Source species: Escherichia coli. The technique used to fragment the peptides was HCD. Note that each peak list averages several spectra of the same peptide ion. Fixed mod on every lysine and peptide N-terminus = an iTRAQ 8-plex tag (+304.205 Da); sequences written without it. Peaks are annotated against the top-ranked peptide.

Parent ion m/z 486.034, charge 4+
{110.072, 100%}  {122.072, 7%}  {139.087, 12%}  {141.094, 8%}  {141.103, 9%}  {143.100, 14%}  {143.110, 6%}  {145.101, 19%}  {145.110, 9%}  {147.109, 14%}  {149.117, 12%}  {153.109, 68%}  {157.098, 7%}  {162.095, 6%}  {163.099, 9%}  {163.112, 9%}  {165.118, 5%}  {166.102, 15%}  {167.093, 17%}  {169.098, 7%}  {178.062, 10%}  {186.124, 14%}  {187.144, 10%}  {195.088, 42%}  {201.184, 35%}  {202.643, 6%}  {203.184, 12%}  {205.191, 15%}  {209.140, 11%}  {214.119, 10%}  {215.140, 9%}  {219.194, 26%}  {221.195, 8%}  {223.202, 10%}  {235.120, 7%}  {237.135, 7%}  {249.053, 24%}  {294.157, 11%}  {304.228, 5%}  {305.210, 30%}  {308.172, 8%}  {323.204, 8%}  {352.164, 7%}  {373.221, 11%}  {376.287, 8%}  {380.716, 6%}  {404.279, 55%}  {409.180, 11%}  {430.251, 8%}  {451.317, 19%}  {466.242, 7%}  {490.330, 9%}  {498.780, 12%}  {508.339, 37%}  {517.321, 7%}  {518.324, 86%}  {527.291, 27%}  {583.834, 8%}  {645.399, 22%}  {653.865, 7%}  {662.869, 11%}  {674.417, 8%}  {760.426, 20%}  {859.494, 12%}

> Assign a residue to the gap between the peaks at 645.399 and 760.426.
The match is aspartate (D): gap 115.027, residue mass 115.027.

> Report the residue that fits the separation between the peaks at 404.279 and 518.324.
Observed 114.045, residue mass 114.043, matched to asparagine (N).

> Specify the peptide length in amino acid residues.
A total of 13 residues.

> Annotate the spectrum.
ion	m/z
imm. H	110.072
int VG	157.098
int GH-CO	167.093
int NV-CO	186.124
int TI-CO	187.144
int GH	195.088
int HV-CO	209.140
int NV	214.119
int TI	215.140
int HV	237.135
int GHV	294.157
whole tag	305.210
int IGH	308.172
y3^2	323.204
int HVD	352.164
a1	376.287
y4^2	380.716
b1	404.279
int GHVD	409.180
y5^2	430.251
y1	451.317
a2	490.330
y6^2	498.780
y2	508.339
b2	518.324
y7^2	527.291
y8^2	583.834
y3	645.399
y10-H2O^2	653.865
y10^2	662.869
b4	674.417
y4	760.426
y5	859.494

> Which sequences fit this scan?
* VNVGTIGHVDHGK (firm)

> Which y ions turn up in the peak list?
y1, y2, y3, y4, y5, y6, y7, y8 and y10.

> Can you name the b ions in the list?
b1, b2 and b4.

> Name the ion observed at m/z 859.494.
You are looking at y5 at m/z 859.494, which corresponds to the last 5 residues (VDHGK), charge 1+.

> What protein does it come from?
Elongation factor Tu 2 (tufB, P0CE48), residues 13 to 25; the same sequence is also encoded elsewhere (other genes: 1).